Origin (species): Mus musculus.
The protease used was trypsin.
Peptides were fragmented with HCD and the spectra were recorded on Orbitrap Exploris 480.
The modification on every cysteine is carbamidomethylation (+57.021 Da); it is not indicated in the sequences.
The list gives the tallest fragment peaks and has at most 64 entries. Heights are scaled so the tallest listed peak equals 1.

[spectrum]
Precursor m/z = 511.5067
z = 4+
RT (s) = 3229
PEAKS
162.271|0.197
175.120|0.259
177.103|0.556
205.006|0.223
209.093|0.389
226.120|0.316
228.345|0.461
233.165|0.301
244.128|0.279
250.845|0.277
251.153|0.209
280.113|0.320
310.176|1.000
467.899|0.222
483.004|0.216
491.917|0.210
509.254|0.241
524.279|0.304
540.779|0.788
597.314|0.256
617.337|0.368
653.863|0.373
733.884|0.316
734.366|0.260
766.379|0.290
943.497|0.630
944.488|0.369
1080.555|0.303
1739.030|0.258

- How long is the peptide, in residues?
  17 residues long.

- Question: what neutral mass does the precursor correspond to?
  2041.998 Da. Working: subtract the proton mass 1.00728 from the m/z, then multiply by 4.

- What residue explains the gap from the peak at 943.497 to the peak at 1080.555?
  Measured gap 137.058 versus residue mass 137.059: a match to histidine (H).

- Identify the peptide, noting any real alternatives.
  DKADFCIIHYAGKVDYK [secure, 99%]

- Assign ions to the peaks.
  b2-H2O at 226.12; b2 at 244.13; int IH at 251.15; y2 at 310.18; y4 at 524.28; y9^2 at 540.78; y10^2 at 597.31; y11^2 at 653.86; y12^2 at 733.88; y8 at 943.50; y9 at 1080.56

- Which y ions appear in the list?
  y2, y4, y8, y9, y10, y11 and y12.

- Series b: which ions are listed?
  b2.